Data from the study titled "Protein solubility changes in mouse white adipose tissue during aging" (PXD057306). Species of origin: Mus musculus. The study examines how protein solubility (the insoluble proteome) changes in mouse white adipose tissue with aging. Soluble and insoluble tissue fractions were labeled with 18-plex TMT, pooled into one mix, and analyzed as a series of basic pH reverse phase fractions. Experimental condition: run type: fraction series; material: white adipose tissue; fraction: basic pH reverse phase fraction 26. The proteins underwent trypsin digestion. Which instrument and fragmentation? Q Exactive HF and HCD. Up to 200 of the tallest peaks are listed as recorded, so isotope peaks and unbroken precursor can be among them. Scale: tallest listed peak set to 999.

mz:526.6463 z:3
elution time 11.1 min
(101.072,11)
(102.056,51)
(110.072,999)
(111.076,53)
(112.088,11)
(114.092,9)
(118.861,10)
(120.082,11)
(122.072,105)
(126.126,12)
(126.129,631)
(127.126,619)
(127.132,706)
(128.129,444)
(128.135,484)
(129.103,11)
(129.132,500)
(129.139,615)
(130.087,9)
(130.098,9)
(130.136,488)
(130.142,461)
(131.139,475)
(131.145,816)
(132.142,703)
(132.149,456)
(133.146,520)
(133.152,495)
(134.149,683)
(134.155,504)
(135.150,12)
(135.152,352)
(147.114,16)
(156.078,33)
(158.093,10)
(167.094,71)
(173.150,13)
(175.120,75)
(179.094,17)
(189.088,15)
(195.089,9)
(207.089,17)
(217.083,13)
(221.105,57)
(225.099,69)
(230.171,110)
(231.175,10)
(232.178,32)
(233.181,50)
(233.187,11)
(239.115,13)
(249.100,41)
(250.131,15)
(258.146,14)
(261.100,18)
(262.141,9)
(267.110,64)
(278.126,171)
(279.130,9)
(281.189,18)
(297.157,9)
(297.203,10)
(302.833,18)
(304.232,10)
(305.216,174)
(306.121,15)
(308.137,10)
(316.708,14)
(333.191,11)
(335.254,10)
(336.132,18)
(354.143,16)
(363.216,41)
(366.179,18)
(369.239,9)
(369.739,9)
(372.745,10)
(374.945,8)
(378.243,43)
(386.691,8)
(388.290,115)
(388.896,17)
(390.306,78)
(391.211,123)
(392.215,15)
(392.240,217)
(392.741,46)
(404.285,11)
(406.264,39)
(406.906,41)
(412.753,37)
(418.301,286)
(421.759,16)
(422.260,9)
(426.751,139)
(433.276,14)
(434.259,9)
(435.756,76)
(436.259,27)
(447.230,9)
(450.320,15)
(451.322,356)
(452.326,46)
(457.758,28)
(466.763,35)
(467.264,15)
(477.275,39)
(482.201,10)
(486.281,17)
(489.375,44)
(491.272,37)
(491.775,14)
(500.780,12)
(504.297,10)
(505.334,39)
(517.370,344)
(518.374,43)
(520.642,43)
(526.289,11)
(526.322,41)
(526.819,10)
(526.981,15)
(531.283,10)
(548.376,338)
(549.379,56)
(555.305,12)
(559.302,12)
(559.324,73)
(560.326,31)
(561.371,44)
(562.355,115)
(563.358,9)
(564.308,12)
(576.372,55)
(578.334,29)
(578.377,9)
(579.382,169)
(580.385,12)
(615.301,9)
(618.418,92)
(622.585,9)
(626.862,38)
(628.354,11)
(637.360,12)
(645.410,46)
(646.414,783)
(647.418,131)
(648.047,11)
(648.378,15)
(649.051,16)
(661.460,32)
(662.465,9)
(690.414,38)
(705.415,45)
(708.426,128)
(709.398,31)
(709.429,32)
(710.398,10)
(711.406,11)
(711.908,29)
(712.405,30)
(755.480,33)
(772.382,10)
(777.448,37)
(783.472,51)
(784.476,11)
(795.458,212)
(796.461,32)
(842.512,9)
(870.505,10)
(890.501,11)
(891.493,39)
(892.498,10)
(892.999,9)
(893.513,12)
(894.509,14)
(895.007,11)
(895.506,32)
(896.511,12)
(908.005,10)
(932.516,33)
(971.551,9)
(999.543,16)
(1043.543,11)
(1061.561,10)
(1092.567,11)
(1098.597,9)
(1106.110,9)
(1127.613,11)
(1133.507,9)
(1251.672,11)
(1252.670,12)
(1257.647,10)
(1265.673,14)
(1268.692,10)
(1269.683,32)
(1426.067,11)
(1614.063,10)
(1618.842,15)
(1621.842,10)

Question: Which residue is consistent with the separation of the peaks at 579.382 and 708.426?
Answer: The spacing of 129.044 matches glutamate (E), whose residue mass is 129.043.

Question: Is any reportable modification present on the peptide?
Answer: Yes. Present: a TMTpro tag on the N-terminus and a TMTpro tag on K8.

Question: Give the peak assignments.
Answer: 451.32 -> y1 +K(+304.21), 579.38 -> y2 +Q, 708.43 -> y3 +E, 795.46 -> y4 +S, 932.52 -> y5 +H, 466.76 -> y5^2+, 1061.56 -> y6 +E, 531.28 -> y6^2+, 418.30 -> b1 +(+304.21)-L, 517.37 -> b2 +V, 646.41 -> b3 +E, 783.47 -> b4 +H, 392.24 -> b4^2+, 870.51 -> b5 +S, 435.76 -> b5^2+, 999.54 -> b6 +E, 1127.61 -> b7 +Q, 564.31 -> b7^2+, 561.37 -> y2-H2O, 562.36 -> y2-NH3, 690.41 -> y3-H2O, 777.45 -> y4-H2O, 457.76 -> y5-H2O^2+, 1043.54 -> y6-H2O, 426.75 -> b5-H2O^2+, 491.27 -> b6-H2O^2+, 555.31 -> b7-H2O^2+, 390.31 -> a1, 489.38 -> a2, 618.42 -> a3, 755.48 -> a4, 842.51 -> a5, 971.55 -> a6, 520.64 -> prec-H2O^3+, 189.09 -> internal SE-CO, 207.09 -> internal HS-H2O, 217.08 -> internal SE, 225.10 -> internal HS, 239.12 -> internal EH-CO, 249.10 -> internal EH-H2O, 267.11 -> internal EH, 336.13 -> internal EHS-H2O, 354.14 -> internal EHS, 366.18 -> internal VEH, 482.20 -> internal HSEQ, 101.07 -> imm. Q, 102.06 -> imm. E, 110.07 -> imm. H, 305.22 -> whole tag, 126.13 -> tag reporter, 126.13 -> tag reporter, 127.13 -> tag reporter, 127.13 -> tag reporter, 128.13 -> tag reporter, 128.14 -> tag reporter, 129.13 -> tag reporter, 129.14 -> tag reporter, 130.14 -> tag reporter, 130.14 -> tag reporter, 131.14 -> tag reporter, 131.15 -> tag reporter, 132.14 -> tag reporter, 132.15 -> tag reporter, 133.15 -> tag reporter, 133.15 -> tag reporter, 134.15 -> tag reporter, 134.16 -> tag reporter, 135.15 -> tag reporter, 135.15 -> tag reporter, 111.08 -> imm. H 13C, 392.74 -> b4^2+ 13C, 436.26 -> b5^2+ 13C, 452.33 -> y1 13C, 467.26 -> y5^2+ 13C, 491.78 -> b6-H2O^2+ 13C, 518.37 -> b2 13C, 563.36 -> y2-NH3 13C, 580.39 -> y2 13C, 647.42 -> b3 13C, 709.43 -> y3 13C, 784.48 -> b4 13C, 796.46 -> y4 13C

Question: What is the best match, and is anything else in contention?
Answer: (+304.21)-LVEHSEQK(+304.21), 0.99

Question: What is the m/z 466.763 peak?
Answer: Ion: y5^2+. m/z: 466.763. Corresponds to the last 5 residues (HSEQK), charge 2+.

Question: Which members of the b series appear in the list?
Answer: b1, b2, b3, b4, b5, b6 and b7.